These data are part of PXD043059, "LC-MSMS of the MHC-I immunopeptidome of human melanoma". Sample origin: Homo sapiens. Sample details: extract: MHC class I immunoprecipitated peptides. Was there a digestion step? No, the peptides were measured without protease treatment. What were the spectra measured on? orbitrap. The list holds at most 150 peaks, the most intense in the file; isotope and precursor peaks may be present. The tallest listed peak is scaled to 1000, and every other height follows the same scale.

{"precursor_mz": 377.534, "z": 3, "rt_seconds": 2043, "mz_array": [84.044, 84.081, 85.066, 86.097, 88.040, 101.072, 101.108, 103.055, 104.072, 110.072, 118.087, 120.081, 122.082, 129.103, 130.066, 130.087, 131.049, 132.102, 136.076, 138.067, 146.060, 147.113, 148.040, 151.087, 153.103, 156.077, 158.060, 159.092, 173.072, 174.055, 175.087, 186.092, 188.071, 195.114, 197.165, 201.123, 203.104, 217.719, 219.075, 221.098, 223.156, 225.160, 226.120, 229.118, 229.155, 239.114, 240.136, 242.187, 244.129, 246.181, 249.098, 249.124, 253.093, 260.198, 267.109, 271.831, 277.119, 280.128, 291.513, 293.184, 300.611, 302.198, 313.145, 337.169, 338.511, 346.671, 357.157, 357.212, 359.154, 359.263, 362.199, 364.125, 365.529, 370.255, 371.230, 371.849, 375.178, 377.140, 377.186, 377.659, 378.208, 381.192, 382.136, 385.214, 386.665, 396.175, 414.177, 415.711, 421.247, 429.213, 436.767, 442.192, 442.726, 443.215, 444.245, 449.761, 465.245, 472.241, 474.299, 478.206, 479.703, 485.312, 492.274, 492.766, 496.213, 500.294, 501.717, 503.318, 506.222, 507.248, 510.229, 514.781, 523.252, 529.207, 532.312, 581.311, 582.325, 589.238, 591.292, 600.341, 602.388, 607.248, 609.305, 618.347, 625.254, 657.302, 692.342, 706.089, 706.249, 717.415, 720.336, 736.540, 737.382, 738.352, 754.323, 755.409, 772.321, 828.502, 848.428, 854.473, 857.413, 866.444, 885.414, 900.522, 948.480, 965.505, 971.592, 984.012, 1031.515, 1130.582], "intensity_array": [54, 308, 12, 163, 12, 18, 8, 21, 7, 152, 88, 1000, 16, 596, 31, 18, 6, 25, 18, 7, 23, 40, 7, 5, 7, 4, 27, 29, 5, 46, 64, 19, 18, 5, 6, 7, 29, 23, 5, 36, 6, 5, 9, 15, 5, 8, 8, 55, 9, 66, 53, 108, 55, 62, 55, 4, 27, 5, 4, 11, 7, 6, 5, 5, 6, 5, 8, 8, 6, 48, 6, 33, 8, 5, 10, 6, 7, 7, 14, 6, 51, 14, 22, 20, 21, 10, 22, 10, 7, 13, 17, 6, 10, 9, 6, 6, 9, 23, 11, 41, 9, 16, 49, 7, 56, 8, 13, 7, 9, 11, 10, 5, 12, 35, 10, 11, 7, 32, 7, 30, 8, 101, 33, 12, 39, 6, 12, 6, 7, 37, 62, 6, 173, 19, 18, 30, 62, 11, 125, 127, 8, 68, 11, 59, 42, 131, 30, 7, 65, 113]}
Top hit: FEHDKDLKV
Confidence: 99%
Chemical formula: C51H79N13O16
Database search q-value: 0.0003
Protein: ATP-binding cassette sub-family A member 2 (ABCA2, Q9BZC7)
Precursor neutral mass: 1129.580 Da
Order not fixed by the main ion series: F1-E2
Fragment ions: 118.087: y1 +V, 246.181: y2 +K, 359.263: y3 +L, 474.299: y4 +D, 602.388: y5 +K, 717.415: y6 +D, 854.473: y7 +H, 277.119: b2 +FE, 414.177: b3 +H, 529.207: b4 +D, 657.302: b5 +K, 772.321: b6 +D, 386.665: b6++, 885.414: b7 +L, 443.215: b7++, 507.248: b8++ +K, 229.155: y2-NH3, 293.184: y5-NH3++, 965.505: y8-H2O, 754.323: b6-H2O, 249.124: a2, 857.413: a7, 1130.582: p, 201.123: internal DL-CO, 229.118: internal DL, 239.114: internal EH-CO, 242.187: internal LK, 244.129: internal DK, 249.098: internal EH-H2O, 253.093: internal HD, 267.109: internal EH, 357.212: internal KDL, 359.154: internal DKD, 364.125: internal EHD-H2O, 382.136: internal EHD, 472.241: internal DKDL, 485.312: internal KDLK, 496.213: internal HDKD, 510.229: internal EHDK, 84.044: imm E-H2O, 84.081: imm K-NH3, 86.097: imm L/I, 88.040: imm D, 101.108: imm K, 110.072: imm H, 120.081: imm F